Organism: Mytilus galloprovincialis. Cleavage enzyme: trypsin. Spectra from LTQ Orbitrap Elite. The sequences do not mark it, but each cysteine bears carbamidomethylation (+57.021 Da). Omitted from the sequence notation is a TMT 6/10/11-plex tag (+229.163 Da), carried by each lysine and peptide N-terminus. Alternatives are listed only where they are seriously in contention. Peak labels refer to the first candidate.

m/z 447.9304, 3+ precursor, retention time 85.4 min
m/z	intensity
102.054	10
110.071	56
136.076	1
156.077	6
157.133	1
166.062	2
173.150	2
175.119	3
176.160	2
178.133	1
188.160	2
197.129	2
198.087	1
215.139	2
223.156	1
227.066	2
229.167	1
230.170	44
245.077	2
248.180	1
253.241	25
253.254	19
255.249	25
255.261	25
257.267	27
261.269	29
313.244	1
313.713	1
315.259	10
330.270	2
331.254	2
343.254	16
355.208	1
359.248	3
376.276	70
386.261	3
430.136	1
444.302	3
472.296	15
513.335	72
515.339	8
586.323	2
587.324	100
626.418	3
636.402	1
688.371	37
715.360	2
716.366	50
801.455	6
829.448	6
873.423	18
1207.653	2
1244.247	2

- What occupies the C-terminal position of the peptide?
  K, that is, lysine.

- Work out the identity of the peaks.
  y1 +K = 376.276 | y2 +H = 513.335 | y3 +I = 626.418 | y3++ = 313.713 | b1 +I = 343.254 | b2 +E = 472.296 | b3 +D = 587.324 | b4 +E = 716.366 | b5 +I = 829.448 | y1-NH3 = 359.248 | a1 = 315.259 | a2 = 444.302 | a4 = 688.371 | a5 = 801.455 | int(ED-H2O) = 227.066 | int(ED) = 245.077 | imm(E) = 102.054 | imm(H) = 110.071 | whole tag = 230.170

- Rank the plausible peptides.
  1. IEDEIHK, probability 98%